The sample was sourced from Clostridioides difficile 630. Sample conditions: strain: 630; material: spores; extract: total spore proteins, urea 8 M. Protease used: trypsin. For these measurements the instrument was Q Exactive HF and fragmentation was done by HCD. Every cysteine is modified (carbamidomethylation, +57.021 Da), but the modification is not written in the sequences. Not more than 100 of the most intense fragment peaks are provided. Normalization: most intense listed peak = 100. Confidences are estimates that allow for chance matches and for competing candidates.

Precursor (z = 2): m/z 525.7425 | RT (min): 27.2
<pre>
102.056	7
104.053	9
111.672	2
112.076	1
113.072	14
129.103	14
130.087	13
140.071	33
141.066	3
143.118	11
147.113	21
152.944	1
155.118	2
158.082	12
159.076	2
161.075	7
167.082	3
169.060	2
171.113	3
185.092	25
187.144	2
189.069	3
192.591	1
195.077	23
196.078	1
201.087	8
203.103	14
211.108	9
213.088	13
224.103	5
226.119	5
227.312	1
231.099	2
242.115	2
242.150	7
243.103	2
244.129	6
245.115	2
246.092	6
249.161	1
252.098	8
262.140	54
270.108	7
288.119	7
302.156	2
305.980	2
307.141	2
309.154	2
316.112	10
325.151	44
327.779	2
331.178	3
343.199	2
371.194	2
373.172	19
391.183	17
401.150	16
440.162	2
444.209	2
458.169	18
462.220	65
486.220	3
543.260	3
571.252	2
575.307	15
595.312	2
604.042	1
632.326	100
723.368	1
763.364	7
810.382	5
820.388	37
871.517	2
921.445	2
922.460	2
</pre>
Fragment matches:
a_1	102.056
immonium M	104.053
y_1-18	129.103
y_1-17	130.087
int. TG-18	141.066
int. GI-28	143.118
y_1	147.113
int. TG	159.076
int. GM-28	161.075
int. GI	171.113
int. GM	189.069
int. AE	201.087
a_2	203.103
b_2-18	213.088
b_2	231.099
int. GIA	242.150
y_2-18	244.129
y_2-17	245.115
int. GMG	246.092
y_2	262.140
b_3-18	270.108
b_3	288.119
int. MGI	302.156
int. AED	316.112
int. GIAE	371.194
y_3-18	373.172
y_3	391.183
b_4-18	401.150
y_4-18	444.209
b_5-18	458.169
y_4	462.220
b_6-18	571.252
y_5	575.307
y_6	632.326
y_7	763.364
y_8	820.388
Shortlist:
#1 ETGMGIAEDK, probability 0.99
Mods: none; Chemical formula: C42H71N11O18S; Cleavages seen: 8 of 9; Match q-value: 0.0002; Source protein: Aldehyde-alcohol dehydrogenase (adhE1, Q184F6); Residues whose order the peaks leave open: E1-T2